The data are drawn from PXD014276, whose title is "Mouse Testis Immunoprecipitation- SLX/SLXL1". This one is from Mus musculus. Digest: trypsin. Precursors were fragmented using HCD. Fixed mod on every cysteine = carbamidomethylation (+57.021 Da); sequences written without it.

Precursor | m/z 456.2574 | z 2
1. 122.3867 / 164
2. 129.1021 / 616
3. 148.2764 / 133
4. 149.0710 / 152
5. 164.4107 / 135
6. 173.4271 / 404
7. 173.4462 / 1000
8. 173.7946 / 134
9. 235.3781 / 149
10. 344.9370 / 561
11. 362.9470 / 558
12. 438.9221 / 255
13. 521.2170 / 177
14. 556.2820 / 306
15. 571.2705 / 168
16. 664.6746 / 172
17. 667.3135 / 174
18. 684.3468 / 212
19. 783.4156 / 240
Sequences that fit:
1. KVQHSNAK (90%)
Modifications: none | Chemical formula: C38H66N14O12 | Calculated mass: 910.4985 Da | Mass error: +2.0 ppm | Intensity explained: 27% | Observed mass: 910.500 Da | Order taken from the database: H4-K8
Peaks accounted for: 556.2820: y(5)+; 684.3468: y(6)+; 783.4156: y(7)+; 129.1021: y(1)-H2O+; 667.3135: y(6)-NH3+